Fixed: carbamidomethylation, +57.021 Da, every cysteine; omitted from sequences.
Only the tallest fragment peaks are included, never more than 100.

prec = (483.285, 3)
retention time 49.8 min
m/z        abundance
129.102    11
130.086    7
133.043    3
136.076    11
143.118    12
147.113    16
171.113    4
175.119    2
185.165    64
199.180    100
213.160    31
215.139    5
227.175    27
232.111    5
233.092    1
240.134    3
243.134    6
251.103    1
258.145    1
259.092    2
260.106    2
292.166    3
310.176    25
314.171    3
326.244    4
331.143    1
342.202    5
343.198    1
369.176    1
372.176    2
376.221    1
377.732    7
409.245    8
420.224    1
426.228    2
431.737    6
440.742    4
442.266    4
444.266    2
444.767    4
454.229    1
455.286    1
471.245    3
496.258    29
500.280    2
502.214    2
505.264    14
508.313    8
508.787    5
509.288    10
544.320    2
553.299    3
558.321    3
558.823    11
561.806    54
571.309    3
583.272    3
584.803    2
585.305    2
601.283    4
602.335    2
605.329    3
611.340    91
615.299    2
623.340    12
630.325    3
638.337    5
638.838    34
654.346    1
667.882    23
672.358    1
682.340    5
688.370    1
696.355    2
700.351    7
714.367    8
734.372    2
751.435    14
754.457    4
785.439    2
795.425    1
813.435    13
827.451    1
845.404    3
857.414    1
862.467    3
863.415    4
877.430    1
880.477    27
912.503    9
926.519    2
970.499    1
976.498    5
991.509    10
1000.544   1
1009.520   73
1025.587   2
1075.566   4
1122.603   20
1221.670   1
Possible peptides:
1. LIVIEEKDVVYK [secure]
Modified residues: none | Elemental formula: C68H114N14O20 | Monoisotopic mass: 1446.8334 Da | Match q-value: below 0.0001 | Protein: E3 ubiquitin-protein ligase RNF213 (RNF213, Q63HN8) | Species: Homo sapiens | Residues whose order the peaks leave open: none
Fragment assignments: a2 = 199.180; y10²⁺ = 611.340; y8 = 1009.520; IV-CO internal = 185.165; y9²⁺ = 561.806; IV internal = 213.160; y8-H2O²⁺ = 496.258; y7 = 880.477; b2 = 227.175; y2 = 310.176; y11²⁺ = 667.882; y9 = 1122.603; y1 = 147.113; y8²⁺ = 505.264; y6 = 751.435; y5 = 623.340; imm(Y) = 136.076; y1-H2O = 129.102; y8-H2O = 991.509; y4 = 508.313; y3 = 409.245; y1-NH3 = 130.086; y7-H2O²⁺ = 431.737; IE internal = 243.134; VIE internal = 342.202; IE-CO internal = 215.139; b3 = 326.244; KDVV internal = 442.266; y7²⁺ = 440.742; EK-H2O internal = 240.134; y2-H2O = 292.166; y5-H2O = 605.329; VIEE internal = 471.245; y7-H2O = 862.467; DVV internal = 314.171; y10-H2O²⁺ = 602.335; IEE internal = 372.176; EE internal = 259.092; EEKD internal = 502.214; y6²⁺ = 376.221; EK internal = 258.145; KDV internal = 343.198; IVIE internal = 455.286; y10 = 1221.670

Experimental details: Sample: Homo sapiens. Conditions of this sample: strain: U2OS; material: cells; genotype: overexpression of TMEM55B-GFP; extract: GFP immunoprecipitation, gel bands. Proteolysis was carried out with trypsin. Fragmentation: HCD; instrument: Orbitrap Fusion Lumos.